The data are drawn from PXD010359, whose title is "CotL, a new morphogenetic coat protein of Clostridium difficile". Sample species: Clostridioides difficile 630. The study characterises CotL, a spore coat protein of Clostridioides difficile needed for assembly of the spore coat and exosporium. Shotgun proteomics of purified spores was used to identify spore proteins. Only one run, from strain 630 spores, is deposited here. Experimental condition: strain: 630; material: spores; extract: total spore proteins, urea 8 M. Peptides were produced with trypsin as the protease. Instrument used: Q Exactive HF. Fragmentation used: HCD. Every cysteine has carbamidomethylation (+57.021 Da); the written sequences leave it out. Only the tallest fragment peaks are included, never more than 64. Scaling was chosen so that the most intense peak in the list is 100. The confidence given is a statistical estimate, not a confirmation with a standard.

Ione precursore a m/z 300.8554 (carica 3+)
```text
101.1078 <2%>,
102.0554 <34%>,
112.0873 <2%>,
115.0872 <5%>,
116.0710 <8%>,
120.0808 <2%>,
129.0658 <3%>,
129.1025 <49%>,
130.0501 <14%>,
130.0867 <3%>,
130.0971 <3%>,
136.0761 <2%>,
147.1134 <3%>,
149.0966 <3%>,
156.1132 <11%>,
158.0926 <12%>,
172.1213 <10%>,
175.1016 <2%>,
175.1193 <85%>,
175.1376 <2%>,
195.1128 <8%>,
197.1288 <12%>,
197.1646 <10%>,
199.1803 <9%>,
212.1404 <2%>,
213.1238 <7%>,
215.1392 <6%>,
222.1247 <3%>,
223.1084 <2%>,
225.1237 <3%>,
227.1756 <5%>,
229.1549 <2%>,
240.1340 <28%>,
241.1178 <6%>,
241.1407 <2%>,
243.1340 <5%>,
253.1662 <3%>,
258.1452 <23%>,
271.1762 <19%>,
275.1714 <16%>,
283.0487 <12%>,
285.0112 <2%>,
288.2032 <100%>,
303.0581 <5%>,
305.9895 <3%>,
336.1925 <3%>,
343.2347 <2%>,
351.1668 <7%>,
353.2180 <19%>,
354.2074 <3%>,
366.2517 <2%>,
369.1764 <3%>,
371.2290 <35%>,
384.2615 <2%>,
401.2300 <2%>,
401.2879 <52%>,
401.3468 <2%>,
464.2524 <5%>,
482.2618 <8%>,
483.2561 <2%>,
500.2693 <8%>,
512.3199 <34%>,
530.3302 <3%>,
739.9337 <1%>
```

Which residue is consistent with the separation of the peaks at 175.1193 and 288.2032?
The distance between the peaks is 113.0839, which fits the residue mass of leucine or isoleucine (L/I), 113.0841.

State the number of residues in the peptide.
Its length is 7 residues.

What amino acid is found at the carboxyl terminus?
The residue is arginine (R).

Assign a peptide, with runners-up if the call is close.
KEIELLR (98%)

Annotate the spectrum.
{"y1": 175.1193, "y2": 288.2032, "y3": 401.2879, "y4": 530.3302, "b2": 258.1452, "b3": 371.2290, "b4": 500.2693, "y1-NH3": 158.0926, "y2-NH3": 271.1762, "y3-NH3": 384.2615, "y4-H2O": 512.3199, "b2-H2O": 240.1340, "b2-NH3": 241.1178, "b3-H2O": 353.2180, "b4-H2O": 482.2618, "a1": 101.1078, "a3": 343.2347, "internal LL-CO": 199.1803, "internal EI-CO": 215.1392, "internal EI-H2O": 225.1237, "internal LL": 227.1756, "internal EI": 243.1340, "imm(E)": 102.0554, "imm(R-NH3)": 112.0873}

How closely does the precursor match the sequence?
+0.4 ppm, based on a calculated m/z of 300.8553.

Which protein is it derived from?
Methionine aminopeptidase (map1, Q18CI4), residues 8 to 14.